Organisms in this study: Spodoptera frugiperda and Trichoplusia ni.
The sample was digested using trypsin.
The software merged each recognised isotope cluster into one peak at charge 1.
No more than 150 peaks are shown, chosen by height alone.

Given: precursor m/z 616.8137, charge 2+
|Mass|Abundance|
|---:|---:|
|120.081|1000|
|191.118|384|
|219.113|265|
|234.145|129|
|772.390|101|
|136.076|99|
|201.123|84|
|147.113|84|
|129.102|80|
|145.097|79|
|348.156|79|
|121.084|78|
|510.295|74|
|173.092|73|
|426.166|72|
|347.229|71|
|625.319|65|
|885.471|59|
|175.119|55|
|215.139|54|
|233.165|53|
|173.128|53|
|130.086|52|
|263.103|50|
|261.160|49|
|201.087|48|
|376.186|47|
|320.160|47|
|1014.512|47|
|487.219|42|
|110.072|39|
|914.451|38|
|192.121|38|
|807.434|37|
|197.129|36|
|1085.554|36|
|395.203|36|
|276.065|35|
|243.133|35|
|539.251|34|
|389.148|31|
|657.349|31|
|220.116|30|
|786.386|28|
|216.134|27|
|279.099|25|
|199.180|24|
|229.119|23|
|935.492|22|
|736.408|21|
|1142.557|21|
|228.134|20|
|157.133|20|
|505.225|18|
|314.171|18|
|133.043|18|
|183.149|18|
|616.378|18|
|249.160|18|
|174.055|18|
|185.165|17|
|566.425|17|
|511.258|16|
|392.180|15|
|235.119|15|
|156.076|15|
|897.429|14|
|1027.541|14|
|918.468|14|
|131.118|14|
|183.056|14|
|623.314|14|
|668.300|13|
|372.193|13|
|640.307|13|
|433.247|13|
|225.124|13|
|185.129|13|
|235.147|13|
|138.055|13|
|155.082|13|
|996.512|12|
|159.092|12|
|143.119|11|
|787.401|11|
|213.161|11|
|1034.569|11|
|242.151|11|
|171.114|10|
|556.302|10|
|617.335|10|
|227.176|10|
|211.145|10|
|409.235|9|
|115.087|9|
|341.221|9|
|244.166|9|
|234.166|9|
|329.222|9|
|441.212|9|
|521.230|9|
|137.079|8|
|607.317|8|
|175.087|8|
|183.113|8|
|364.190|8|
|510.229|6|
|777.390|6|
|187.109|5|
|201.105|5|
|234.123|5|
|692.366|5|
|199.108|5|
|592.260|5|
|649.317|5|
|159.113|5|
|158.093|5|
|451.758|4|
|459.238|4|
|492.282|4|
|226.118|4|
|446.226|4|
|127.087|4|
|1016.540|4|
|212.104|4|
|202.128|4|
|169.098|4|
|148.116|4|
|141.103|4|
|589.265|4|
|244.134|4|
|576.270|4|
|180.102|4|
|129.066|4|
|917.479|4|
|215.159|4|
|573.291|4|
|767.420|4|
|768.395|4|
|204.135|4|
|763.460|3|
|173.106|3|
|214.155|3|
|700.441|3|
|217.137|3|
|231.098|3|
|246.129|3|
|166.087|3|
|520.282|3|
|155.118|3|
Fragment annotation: 147.113 -> y1; 234.145 -> y2; 347.229 -> y3; 510.295 -> y4; 625.319 -> y5; 772.390 -> y6; 885.471 -> y7; 1014.512 -> y8; 1085.554 -> y9; 219.113 -> b2; 348.156 -> b3; 129.102 -> y1-H2O; 130.086 -> y1-NH3; 216.134 -> y2-H2O; 329.222 -> y3-H2O; 492.282 -> y4-H2O; 996.512 -> y8-H2O; 201.105 -> b2-H2O; 191.118 -> a2; 320.160 -> a3; 173.092 -> internal-AE-CO; 173.128 -> internal-LS-CO; 183.113 -> internal-LS-H2O; 201.087 -> internal-AE; 201.123 -> internal-LS; 215.139 -> internal-EL-CO; 225.124 -> internal-EL-H2O; 233.165 -> internal-LF-CO; 243.133 -> internal-EL; 261.160 -> internal-LF; 263.103 -> internal-FD; 279.099 -> internal-DY; 314.171 -> internal-AEL; 376.186 -> internal-LFD; 392.180 -> internal-DYL; 426.166 -> internal-FDY; 539.251 -> internal-LFDY; 120.081 -> Imm-F; 136.076 -> Imm-Y; 121.084 -> Imm-F 13C; 137.079 -> Imm-Y 13C; 148.116 -> y1 13C; 192.121 -> a2 13C; 202.128 -> internal-LS 13C; 217.137 -> y2-H2O 13C; 220.116 -> b2 13C; 234.166 -> internal-LF-CO 13C; 235.147 -> y2 13C; 244.134 -> internal-EL 13C
Ranked matches:
#1 FAELFDYLSK (confidence 0.99)
Formula: C60H85N11O17; Calculated monoisotopic mass: 1231.6125 Da; Intensity explained: 73%; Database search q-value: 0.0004; From protein: Prostatic acid phosphatase-like (LOC118262814, A0A2H1WH73); Location: 218-227; Organism: Spodoptera frugiperda; Stretches of unproven order: none